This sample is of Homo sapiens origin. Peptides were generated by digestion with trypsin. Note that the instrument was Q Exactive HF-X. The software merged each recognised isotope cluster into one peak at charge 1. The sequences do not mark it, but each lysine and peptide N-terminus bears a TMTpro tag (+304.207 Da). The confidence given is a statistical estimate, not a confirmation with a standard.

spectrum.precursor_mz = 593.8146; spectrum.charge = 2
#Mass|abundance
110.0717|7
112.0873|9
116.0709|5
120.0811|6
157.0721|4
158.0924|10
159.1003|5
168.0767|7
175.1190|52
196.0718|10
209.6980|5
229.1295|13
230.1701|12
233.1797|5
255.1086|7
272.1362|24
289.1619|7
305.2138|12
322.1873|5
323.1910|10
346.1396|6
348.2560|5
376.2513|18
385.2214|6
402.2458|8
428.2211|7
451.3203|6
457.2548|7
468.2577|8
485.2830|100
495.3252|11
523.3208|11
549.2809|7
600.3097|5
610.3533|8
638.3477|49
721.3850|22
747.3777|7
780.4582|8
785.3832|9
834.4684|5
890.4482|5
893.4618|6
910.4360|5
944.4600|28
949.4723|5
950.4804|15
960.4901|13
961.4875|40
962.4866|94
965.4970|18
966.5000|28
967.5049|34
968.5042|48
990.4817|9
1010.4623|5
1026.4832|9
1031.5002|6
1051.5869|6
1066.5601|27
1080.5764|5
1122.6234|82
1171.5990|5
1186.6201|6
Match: AFDM(ox)INR
Certainty: near certain
Mods: oxidation on M4 | Calculated mass: 1185.6137 Da | Precursor error: +0.8 ppm | Intensity explained: 39% | Precursor neutral mass: 1185.615 Da
Peak assignments:
| m/z | ion |
|---|---|
| 112.0873 | Imm-R-NH3 |
| 120.0811 | Imm-F |
| 158.0924 | y(1)-NH3 |
| 175.1190 | y(1) |
| 272.1362 | y(2)-NH3 |
| 289.1619 | y(2) |
| 305.2138 | whole tag |
| 348.2560 | a(1) |
| 376.2513 | b(1) |
| 385.2214 | y(3)-NH3 |
| 402.2458 | y(3) |
| 485.2830 | y(4)-CH4SO |
| 495.3252 | a(2) |
| 523.3208 | b(2) |
| 549.2809 | y(4) |
| 600.3097 | y(5)-CH4SO |
| 610.3533 | a(3) |
| 638.3477 | b(3) |
| 721.3850 | b(4)-CH4SO |
| 747.3777 | y(6)-CH4SO |
| 785.3832 | b(4) |
| 834.4684 | b(5)-CH4SO |
| 1186.6201 | p |